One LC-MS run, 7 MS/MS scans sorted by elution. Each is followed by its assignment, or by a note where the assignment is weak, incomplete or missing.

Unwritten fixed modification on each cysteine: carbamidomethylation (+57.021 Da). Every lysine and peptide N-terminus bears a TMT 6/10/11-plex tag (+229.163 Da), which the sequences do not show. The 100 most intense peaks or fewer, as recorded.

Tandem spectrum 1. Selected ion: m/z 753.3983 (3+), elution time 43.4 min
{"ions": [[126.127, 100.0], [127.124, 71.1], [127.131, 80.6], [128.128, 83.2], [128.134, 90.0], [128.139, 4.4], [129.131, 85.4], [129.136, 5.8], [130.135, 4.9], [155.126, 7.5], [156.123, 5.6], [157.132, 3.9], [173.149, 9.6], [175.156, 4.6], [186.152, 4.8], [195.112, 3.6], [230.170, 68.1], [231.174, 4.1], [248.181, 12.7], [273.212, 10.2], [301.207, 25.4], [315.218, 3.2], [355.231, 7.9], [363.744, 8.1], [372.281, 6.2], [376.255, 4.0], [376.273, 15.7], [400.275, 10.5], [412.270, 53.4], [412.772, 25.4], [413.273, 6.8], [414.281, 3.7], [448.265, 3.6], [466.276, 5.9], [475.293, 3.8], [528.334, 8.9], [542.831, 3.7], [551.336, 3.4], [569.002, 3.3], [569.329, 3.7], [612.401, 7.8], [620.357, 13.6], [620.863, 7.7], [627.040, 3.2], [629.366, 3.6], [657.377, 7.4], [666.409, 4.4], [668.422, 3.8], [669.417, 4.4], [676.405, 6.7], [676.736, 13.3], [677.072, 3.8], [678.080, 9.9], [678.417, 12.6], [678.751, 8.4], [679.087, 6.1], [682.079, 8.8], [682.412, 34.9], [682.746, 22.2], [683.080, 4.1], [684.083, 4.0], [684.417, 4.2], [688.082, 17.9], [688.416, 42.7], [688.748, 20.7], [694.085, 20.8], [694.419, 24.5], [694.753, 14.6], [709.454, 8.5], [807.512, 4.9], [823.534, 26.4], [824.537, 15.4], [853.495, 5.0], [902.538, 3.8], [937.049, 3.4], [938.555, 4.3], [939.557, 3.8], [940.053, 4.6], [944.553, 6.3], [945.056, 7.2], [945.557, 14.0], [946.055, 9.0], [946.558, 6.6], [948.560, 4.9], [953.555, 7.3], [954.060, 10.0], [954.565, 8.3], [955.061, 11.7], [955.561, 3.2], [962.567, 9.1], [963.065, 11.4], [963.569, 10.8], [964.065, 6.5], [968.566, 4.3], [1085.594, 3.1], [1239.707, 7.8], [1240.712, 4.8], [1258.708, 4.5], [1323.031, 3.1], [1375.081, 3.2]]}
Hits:
1. AVQEKSS(ph)S(ph)PPPRK [likely, 70%]
2. AVQEKS(ph)SS(ph)PPPRK [long shot, 25%]
Protein's organism: Homo sapiens; Measured neutral mass: 2257.173 Da
Ion assignments (best match): 126.127 reporter | 127.124 reporter | 127.131 reporter | 128.128 reporter | 128.134 reporter | 128.139 reporter | 129.131 reporter | 129.136 reporter | 130.135 reporter | 230.170 cleaved tag | 231.174 cleaved tag isotope | 273.212 a1 | 301.207 b1 | 315.218 y3²⁺ | 355.231 y4-NH3²⁺ | 363.744 y4²⁺ | 372.281 a2 | 376.273 y1 | 400.275 b2 | 412.270 y5²⁺ | 412.772 y5²⁺ isotope | 413.273 y5²⁺ 2nd isotope | 448.265 int PPPR | 528.334 b3 | 551.336 b6²⁺ | 612.401 y3-NH3 | 657.377 b4 | 709.454 y4-NH3 | 823.534 y5 | 824.537 y5 isotope

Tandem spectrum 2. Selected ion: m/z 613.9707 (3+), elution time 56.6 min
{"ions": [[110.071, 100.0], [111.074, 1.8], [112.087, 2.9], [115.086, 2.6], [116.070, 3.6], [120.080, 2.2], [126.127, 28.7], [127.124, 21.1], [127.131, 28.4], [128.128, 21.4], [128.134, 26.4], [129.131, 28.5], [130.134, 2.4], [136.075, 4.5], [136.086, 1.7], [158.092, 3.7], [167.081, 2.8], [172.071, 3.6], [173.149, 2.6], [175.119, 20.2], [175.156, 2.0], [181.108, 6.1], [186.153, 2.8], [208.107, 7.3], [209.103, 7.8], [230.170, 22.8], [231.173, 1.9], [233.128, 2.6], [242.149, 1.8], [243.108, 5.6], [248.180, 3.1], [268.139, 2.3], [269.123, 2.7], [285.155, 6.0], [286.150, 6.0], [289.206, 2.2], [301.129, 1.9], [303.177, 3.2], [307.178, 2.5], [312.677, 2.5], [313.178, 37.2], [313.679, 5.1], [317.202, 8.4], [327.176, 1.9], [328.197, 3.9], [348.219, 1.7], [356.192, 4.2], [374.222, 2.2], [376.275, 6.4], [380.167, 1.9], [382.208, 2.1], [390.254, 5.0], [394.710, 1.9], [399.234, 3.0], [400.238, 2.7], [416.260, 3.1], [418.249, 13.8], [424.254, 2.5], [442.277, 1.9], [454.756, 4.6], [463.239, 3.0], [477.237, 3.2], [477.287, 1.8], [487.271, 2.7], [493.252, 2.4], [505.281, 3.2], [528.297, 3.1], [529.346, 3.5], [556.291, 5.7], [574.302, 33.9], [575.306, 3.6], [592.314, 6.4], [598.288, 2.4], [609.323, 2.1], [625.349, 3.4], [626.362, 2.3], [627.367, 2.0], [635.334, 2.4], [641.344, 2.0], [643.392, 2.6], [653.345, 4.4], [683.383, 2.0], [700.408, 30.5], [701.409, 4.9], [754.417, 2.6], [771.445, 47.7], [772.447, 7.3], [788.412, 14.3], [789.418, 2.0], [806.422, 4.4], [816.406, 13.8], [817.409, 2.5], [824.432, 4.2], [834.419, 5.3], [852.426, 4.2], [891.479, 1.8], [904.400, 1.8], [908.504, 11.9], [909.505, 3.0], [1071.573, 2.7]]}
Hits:
1. STSS(ph)PYHAGNLLQR [very likely, 95%]
Protein's organism: Homo sapiens; Measured neutral mass: 1838.890 Da
Ion assignments: 110.071 Imm-H | 111.074 Imm-H isotope | 112.087 Imm-R-NH3 | 126.127 reporter | 127.124 reporter | 127.131 reporter | 128.128 reporter | 128.134 reporter | 129.131 reporter | 130.134 reporter | 136.075 Imm-Y | 158.092 y1-NH3 | 172.071 int GN | 175.119 y1 | 181.108 int HA-CO | 209.103 int HA | 230.170 cleaved tag | 231.173 cleaved tag isotope | 242.149 int LQ | 243.108 int AGN | 285.155 int GNL | 286.150 y2-NH3 | 289.206 a1 | 301.129 int YH | 303.177 y2 | 317.202 b1 | 356.192 int AGNL | 380.167 int HAGN | 390.254 a2 | 399.234 y3-NH3 | 416.260 y3 | 418.249 b2 | 454.756 y8²⁺ | 477.287 a3 | 487.271 b3-H2O | 505.281 b3 | 529.346 y4 | 574.302 b4-H3PO4 | 575.306 b4-H3PO4 isotope | 626.362 y5-NH3 | 643.392 y5 | 683.383 y6-NH3 | 700.408 y6 | 701.409 y6 isotope | 754.417 y7-NH3 | 771.445 y7 | 772.447 y7 isotope | 834.419 b6-H3PO4 | 891.479 y8-NH3 | 908.504 y8 | 909.505 y8 isotope | 1071.573 y9

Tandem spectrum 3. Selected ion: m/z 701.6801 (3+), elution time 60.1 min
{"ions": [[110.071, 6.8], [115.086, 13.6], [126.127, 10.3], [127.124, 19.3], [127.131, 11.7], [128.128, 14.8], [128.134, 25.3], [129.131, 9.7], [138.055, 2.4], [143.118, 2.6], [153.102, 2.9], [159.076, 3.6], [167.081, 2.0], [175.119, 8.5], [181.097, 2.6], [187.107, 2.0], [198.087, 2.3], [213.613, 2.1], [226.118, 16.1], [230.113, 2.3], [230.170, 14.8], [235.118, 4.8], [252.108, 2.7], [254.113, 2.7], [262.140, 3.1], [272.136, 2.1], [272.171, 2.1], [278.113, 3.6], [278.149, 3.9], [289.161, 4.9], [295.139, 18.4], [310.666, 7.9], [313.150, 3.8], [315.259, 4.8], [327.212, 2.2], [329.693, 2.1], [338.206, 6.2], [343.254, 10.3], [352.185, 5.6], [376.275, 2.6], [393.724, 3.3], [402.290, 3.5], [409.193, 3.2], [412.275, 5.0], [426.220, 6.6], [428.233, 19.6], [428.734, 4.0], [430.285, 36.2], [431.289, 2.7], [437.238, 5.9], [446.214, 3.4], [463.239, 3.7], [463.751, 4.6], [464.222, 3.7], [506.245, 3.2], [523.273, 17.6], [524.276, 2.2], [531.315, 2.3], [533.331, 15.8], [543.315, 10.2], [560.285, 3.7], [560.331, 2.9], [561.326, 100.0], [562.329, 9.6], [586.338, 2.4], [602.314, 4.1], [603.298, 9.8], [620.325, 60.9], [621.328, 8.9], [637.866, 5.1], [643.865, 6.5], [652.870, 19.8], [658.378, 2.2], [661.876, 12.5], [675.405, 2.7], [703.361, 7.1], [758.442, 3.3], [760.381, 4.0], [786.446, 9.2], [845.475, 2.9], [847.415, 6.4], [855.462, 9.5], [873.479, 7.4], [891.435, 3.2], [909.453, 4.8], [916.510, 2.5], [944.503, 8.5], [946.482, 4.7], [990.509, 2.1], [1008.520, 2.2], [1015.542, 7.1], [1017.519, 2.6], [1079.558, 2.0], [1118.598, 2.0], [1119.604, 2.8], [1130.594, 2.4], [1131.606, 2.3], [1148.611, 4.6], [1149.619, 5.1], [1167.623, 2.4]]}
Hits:
1. LSMPQSAAVSTT(ph)PPHNR [very likely, 95%]
Protein's organism: Homo sapiens; Measured neutral mass: 2102.018 Da
Ion assignments: 110.071 Imm-H | 126.127 reporter | 127.124 reporter | 127.131 reporter | 128.128 reporter | 128.134 reporter | 129.131 reporter | 159.076 int SA | 175.119 y1 | 187.107 int VS | 213.613 y3²⁺ | 226.118 int PQ | 230.113 int SAA | 230.170 cleaved tag | 235.118 int PH | 252.108 int HN | 262.140 y4²⁺ | 272.136 y2-NH3 | 289.161 y2 | 295.139 int PQS-H2O | 310.666 y5²⁺ | 313.150 int PQS | 315.259 a1 | 343.254 b1 | 352.185 y6-H3PO4²⁺ | 402.290 a2 | 409.193 y3-NH3 | 412.275 b2-H2O | 426.220 y3 | 430.285 b2 | 431.289 b2 isotope | 446.214 int PPHN | 506.245 y4-NH3 | 523.273 y4 | 524.276 y4 isotope | 533.331 a3 | 543.315 b3-H2O | 561.326 b3 | 562.329 b3 isotope | 603.298 y5-NH3 | 620.325 y5 | 621.328 y5 isotope | 658.378 b4 | 703.361 y6-H3PO4 | 855.462 b6-H2O | 891.435 y8-H3PO4 | 916.510 a7 | 944.503 b7 | 990.509 y9-H3PO4 | 1015.542 b8

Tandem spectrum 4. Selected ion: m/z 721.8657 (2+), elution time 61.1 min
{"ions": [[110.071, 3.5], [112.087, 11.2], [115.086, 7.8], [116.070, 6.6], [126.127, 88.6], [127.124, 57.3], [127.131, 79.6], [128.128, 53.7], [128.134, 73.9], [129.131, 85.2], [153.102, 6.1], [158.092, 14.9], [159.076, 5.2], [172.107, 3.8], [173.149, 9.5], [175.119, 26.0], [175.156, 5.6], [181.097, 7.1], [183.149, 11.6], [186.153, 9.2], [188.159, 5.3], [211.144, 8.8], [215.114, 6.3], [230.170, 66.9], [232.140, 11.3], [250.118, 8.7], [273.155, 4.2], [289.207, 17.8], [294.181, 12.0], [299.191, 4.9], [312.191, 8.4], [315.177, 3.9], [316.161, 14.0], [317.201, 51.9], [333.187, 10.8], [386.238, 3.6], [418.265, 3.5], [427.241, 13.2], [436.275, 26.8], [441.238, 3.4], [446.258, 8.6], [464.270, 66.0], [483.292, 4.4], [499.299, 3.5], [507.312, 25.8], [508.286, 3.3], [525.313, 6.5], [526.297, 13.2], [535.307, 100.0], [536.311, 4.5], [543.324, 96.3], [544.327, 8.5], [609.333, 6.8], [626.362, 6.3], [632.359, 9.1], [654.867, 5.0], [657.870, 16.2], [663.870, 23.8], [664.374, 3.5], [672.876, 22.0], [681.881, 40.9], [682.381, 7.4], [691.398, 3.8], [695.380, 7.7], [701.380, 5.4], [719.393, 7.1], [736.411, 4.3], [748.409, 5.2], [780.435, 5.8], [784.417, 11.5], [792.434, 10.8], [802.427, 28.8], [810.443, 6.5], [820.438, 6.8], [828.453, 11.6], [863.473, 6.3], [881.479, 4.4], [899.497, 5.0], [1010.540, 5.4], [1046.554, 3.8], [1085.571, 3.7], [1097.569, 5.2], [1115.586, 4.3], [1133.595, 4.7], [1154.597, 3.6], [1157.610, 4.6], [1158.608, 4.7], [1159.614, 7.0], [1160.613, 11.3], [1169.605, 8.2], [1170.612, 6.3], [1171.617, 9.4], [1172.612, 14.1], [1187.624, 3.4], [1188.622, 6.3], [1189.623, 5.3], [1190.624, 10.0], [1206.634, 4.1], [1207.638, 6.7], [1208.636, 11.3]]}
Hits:
1. SFAPST(ph)PLTGR [near certain, 98%]
Protein's organism: Homo sapiens; Measured neutral mass: 1441.717 Da
Ion assignments: 112.087 Imm-R-NH3 | 126.127 reporter | 127.124 reporter | 127.131 reporter | 128.128 reporter | 128.134 reporter | 129.131 reporter | 158.092 y1-NH3 | 159.076 int TG | 175.119 y1 | 183.149 int PL-CO | 211.144 int PL | 215.114 y2-NH3 | 230.170 cleaved tag | 232.140 y2 | 289.207 a1 | 294.181 int PLT-H2O | 312.191 int PLT | 315.177 y3-H2O | 316.161 y3-NH3 | 317.201 b1 | 333.187 y3 | 436.275 a2 | 446.258 b2-H2O | 464.270 b2 | 507.312 a3 | 525.313 y5-H2O | 526.297 y5-NH3 | 535.307 b3 | 536.311 b3 isotope | 543.324 y5 | 544.327 y5 isotope | 626.362 y6-H3PO4 | 632.359 b4 | 672.876 p-H3PO4²⁺ | 691.398 a5 | 701.380 b5-H2O | 719.393 b5 | 802.427 b6-H3PO4 | 810.443 y8-H3PO4 | 881.479 y9-H3PO4

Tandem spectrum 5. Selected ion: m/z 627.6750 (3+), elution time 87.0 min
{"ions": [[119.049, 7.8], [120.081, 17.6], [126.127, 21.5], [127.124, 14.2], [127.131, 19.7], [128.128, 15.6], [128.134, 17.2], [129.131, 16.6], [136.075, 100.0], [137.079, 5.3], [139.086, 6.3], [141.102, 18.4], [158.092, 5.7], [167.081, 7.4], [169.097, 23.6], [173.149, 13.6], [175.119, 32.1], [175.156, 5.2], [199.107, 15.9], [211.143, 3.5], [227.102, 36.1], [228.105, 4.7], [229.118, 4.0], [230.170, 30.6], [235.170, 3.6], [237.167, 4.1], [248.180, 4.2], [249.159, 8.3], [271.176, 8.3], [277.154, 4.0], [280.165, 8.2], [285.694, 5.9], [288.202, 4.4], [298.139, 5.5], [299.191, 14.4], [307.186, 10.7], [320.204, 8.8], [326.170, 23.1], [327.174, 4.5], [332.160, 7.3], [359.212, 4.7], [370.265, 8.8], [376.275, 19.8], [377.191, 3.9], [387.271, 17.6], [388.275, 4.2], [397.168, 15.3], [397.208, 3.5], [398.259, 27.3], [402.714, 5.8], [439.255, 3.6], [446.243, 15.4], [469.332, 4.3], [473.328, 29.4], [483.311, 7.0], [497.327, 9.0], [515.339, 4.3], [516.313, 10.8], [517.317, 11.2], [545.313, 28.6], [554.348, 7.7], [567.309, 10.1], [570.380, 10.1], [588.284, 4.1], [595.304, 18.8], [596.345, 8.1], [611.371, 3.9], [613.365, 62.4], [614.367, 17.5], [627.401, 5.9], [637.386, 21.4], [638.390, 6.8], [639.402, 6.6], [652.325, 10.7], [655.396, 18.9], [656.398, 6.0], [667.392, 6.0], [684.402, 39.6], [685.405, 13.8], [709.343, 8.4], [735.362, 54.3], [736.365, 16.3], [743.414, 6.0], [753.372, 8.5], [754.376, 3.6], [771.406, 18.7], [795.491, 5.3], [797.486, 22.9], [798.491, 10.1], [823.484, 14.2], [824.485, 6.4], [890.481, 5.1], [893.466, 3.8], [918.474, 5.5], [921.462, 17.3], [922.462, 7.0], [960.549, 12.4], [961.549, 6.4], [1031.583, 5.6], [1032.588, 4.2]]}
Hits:
1. S(ph)VVGTPAYLAPEVLR [near certain, 99%]
Measured neutral mass: 1880.003 Da
Ion assignments: 126.127 reporter | 127.124 reporter | 127.131 reporter | 128.128 reporter | 128.134 reporter | 129.131 reporter | 136.075 Imm-Y | 137.079 Imm-Y isotope | 141.102 int PA-CO | 158.092 y1-NH3 | 169.097 int PA | 175.119 y1 | 199.107 int TP | 227.102 int PE | 228.105 int PE isotope | 229.118 int EV | 230.170 cleaved tag | 249.159 int YL-CO | 271.176 y2-NH3 | 277.154 int YL | 288.202 y2 | 298.139 int APE | 307.186 y5²⁺ | 326.170 int PEV | 327.174 int PEV isotope | 332.160 int PAY | 387.271 y3 | 388.275 y3 isotope | 397.168 b1 | 397.208 int APEV | 398.259 b2-H3PO4 | 439.255 int PEVL | 497.327 b3-H3PO4 | 516.313 y4 | 554.348 b4-H3PO4 | 567.309 a3 | 595.304 b3 | 613.365 y5 | 614.367 y5 isotope | 652.325 b4 | 655.396 b5-H3PO4 | 656.398 b5-H3PO4 isotope | 684.402 y6 | 685.405 y6 isotope | 735.362 b5-H2O | 736.365 b5-H2O isotope | 753.372 b5 | 754.376 b5 isotope | 797.486 y7 | 798.491 y7 isotope | 823.484 b7-H3PO4 | 824.485 b7-H3PO4 isotope | 893.466 a7 | 921.462 b7 | 922.462 b7 isotope | 960.549 y8 | 961.549 y8 isotope | 1031.583 y9 | 1032.588 y9 isotope

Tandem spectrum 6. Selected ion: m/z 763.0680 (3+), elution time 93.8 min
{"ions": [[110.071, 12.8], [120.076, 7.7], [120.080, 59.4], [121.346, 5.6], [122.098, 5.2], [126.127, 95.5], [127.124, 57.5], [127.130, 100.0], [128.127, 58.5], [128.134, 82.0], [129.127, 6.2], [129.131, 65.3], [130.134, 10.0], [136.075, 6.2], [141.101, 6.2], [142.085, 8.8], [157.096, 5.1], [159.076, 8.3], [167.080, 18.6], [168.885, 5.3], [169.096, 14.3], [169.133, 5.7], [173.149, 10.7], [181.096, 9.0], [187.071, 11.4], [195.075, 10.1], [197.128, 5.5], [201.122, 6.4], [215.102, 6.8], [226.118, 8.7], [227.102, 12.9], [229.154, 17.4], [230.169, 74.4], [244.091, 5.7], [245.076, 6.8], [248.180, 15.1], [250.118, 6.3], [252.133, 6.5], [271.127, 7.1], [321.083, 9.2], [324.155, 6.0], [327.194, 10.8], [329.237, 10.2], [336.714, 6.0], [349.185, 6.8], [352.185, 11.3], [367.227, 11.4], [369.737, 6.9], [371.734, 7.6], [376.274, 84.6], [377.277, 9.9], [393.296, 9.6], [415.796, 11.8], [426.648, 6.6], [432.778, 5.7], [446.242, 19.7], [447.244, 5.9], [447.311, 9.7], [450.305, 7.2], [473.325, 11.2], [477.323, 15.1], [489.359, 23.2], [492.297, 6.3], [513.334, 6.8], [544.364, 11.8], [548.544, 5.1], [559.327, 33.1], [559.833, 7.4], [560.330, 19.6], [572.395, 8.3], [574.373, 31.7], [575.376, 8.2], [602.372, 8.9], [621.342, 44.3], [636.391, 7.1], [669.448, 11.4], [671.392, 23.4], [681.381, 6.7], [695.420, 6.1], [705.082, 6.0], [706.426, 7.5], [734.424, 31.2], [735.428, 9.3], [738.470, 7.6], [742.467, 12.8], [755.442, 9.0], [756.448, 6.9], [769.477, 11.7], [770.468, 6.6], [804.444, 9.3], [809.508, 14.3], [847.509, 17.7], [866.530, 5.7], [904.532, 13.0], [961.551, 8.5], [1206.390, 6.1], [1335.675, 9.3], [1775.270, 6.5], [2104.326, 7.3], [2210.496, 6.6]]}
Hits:
1. VYELLGGEEDIVS(ph)PTK [near certain, 99%]
Protein's organism: Homo sapiens; Measured neutral mass: 2286.182 Da
Ion assignments: 126.127 reporter | 127.124 reporter | 127.130 reporter | 128.127 reporter | 128.134 reporter | 129.127 reporter | 129.131 reporter | 130.134 reporter | 136.075 Imm-Y | 230.169 cleaved tag | 244.091 int GGE | 329.237 b1 | 371.734 y5-H3PO4²⁺ | 376.274 y1 | 377.277 y1 isotope | 477.323 y2 | 492.297 b2 | 574.373 y3 | 575.376 y3 isotope | 621.342 b3 | 706.426 a4 | 734.424 b4 | 735.428 b4 isotope | 742.467 y5-H3PO4 | 847.509 b5 | 904.532 b6 | 961.551 b7

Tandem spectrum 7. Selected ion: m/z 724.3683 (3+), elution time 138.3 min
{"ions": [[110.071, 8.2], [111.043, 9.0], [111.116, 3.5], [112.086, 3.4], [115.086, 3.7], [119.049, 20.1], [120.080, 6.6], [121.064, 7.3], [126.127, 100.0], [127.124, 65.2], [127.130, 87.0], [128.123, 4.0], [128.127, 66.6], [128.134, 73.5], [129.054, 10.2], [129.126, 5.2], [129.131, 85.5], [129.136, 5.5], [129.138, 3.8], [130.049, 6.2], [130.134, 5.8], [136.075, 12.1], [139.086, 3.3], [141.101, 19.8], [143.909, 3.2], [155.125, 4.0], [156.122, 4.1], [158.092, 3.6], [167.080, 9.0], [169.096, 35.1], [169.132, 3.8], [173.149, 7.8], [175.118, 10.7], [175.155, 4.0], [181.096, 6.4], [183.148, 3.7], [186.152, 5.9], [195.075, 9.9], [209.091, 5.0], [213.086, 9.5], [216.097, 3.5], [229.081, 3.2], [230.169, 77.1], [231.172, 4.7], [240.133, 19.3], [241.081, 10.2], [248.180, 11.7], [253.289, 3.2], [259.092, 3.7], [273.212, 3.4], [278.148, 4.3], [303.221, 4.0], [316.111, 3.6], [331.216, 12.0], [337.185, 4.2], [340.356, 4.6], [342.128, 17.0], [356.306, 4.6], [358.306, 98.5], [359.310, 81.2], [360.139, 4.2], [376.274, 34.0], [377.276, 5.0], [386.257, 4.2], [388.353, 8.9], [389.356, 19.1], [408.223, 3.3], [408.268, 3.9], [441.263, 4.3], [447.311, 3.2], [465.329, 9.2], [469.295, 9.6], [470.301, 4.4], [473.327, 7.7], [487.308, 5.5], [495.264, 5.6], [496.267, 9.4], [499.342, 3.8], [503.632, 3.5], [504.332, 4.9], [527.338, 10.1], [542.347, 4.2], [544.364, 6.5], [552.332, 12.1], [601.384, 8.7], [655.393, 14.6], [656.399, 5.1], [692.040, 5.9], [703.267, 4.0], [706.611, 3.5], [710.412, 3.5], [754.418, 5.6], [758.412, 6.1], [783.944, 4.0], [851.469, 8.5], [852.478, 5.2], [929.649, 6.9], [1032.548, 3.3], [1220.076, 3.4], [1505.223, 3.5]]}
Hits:
1. TPVQYSQQQNS(ph)PQK [toss-up, 50%]
2. TPVQY(ph)SQQQNSPQK [long shot, 25%]
3. TPVQYS(ph)QQQNSPQK [long shot, 10%]
Protein's organism: Homo sapiens; Measured neutral mass: 2170.083 Da
Ion assignments (best match): 126.127 reporter | 127.124 reporter | 127.130 reporter | 128.123 reporter | 128.127 reporter | 128.134 reporter | 129.126 reporter | 129.131 reporter | 129.136 reporter | 129.138 reporter | 130.134 reporter | 136.075 Imm-Y | 230.169 cleaved tag | 231.172 cleaved tag isotope | 303.221 a1 | 331.216 b1 | 376.274 y1 | 377.276 y1 isotope | 487.308 y2-NH3 | 499.342 a3 | 504.332 y2 | 527.338 b3 | 601.384 y3 | 655.393 b4 | 656.399 b4 isotope

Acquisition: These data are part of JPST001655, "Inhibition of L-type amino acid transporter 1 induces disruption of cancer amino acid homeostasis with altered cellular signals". Derived from Homo sapiens. Sample conditions: material: biliary tract cancer cells; strain: KKU-100; time: 15 min; extract: Fe(III)-IMAC phosphopeptide enrichment. Proteolysis: trypsin. For these measurements the instrument was Q Exactive.